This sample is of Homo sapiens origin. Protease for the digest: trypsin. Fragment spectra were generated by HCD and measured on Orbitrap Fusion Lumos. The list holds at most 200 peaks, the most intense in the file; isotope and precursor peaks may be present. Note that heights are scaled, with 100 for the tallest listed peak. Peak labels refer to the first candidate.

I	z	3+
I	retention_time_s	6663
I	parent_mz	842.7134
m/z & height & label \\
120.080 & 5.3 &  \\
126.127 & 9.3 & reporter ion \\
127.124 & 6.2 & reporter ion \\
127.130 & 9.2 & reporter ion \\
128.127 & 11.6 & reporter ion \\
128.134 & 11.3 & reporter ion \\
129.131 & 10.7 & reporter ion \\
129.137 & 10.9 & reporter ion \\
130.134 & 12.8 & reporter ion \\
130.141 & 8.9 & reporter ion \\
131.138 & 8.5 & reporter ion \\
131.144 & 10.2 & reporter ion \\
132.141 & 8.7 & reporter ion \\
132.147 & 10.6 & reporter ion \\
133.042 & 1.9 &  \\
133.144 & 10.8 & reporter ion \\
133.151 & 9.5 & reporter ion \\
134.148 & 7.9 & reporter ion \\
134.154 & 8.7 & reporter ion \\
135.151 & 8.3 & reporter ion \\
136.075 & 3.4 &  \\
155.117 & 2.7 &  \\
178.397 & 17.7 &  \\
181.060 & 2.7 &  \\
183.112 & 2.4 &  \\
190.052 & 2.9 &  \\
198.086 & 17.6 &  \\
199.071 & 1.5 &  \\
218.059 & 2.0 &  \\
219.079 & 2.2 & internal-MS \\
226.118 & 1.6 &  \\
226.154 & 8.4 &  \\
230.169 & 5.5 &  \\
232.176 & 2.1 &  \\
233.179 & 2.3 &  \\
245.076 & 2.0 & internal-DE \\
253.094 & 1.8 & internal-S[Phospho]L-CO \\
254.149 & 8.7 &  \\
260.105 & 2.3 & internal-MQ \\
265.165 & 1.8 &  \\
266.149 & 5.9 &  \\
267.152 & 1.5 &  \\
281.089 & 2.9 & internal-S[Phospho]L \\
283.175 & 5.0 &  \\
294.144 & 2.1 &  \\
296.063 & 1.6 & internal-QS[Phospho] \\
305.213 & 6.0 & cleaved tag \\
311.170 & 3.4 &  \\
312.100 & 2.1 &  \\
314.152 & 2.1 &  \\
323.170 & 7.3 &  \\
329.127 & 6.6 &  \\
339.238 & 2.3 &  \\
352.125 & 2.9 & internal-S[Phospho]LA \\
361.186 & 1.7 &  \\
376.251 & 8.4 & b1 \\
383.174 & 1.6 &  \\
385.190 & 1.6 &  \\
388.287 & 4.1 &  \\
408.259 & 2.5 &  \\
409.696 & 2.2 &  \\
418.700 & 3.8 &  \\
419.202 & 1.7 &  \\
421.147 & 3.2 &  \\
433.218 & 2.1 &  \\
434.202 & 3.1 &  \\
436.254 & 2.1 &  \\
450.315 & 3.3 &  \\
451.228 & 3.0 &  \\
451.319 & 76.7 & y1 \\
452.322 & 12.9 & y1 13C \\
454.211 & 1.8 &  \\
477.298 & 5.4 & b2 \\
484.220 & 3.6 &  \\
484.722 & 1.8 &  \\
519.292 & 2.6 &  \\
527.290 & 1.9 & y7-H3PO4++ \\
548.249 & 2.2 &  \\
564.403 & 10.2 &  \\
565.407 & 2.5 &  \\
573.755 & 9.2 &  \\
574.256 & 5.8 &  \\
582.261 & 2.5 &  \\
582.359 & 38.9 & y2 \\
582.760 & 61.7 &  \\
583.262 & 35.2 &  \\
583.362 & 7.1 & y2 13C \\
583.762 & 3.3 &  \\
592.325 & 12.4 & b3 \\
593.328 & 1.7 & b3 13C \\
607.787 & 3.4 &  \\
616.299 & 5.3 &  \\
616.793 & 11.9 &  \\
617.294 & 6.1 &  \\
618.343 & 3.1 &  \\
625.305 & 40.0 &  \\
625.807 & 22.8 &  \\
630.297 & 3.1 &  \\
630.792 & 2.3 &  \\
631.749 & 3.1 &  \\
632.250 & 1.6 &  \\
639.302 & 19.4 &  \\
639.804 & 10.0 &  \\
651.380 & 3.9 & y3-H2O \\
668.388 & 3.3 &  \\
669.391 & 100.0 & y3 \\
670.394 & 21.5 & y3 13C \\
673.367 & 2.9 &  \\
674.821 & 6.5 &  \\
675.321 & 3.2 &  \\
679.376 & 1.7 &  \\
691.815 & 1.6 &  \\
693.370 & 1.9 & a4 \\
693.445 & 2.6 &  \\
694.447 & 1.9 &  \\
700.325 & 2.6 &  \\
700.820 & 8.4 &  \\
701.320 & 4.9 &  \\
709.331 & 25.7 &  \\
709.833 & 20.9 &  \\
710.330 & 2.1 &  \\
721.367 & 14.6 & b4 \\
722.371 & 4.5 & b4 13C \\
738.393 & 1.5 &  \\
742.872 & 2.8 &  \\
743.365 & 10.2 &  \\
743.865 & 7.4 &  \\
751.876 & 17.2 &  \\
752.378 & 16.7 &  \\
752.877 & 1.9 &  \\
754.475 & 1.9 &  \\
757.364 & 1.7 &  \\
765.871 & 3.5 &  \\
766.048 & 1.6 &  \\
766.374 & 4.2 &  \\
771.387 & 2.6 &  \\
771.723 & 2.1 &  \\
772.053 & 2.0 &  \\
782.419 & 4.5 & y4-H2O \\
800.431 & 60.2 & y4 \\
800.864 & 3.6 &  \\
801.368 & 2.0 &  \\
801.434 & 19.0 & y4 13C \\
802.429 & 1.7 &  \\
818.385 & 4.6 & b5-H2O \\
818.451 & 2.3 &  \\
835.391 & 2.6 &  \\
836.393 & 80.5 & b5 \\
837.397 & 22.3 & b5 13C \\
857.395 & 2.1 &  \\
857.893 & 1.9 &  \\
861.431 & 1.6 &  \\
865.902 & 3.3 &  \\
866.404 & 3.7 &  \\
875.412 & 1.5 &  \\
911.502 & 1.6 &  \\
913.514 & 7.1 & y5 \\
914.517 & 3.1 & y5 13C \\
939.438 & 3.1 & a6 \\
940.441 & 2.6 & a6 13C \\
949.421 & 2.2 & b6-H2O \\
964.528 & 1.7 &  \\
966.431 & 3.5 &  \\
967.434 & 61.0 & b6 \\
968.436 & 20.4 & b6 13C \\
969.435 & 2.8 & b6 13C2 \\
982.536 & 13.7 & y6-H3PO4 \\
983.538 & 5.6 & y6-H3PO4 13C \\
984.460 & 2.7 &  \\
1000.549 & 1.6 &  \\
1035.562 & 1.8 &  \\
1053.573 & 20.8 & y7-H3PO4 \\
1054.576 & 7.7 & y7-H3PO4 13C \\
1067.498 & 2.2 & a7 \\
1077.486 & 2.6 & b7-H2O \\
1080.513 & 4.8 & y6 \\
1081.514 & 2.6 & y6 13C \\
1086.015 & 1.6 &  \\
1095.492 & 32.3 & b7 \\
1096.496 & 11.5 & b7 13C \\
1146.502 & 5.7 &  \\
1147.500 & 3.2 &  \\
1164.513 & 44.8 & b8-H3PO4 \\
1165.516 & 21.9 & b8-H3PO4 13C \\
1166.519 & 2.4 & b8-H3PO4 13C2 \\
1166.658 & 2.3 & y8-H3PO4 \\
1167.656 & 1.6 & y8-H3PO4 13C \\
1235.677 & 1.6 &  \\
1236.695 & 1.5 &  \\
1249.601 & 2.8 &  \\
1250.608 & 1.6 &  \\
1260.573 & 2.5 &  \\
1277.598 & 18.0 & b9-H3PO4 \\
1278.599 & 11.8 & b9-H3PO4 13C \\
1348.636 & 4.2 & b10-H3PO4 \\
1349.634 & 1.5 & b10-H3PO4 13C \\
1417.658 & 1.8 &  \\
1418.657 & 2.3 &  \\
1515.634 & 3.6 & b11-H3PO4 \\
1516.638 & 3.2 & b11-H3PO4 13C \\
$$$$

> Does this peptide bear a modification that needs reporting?
Reportable modification: yes; a TMTpro tag on the N-terminus, phosphorylation on S8, phosphorylation on S11 and a TMTpro tag on K16.

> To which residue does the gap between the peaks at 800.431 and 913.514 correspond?
A gap of 113.083 fits leucine or isoleucine (L/I), residue mass 113.084.

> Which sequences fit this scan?
* [TMTpro]-ATDEDMQS[Phospho]LAS[Phospho]LMSMK[TMTpro]: 99%

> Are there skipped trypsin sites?
None.

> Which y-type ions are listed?
y1, y2, y3, y4, y5 and y6.

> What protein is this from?
EH domain-binding protein 1 (EHBP1, Q8NDI1), residues 164 to 179.

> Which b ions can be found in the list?
b1, b2, b3, b4, b5, b6 and b7.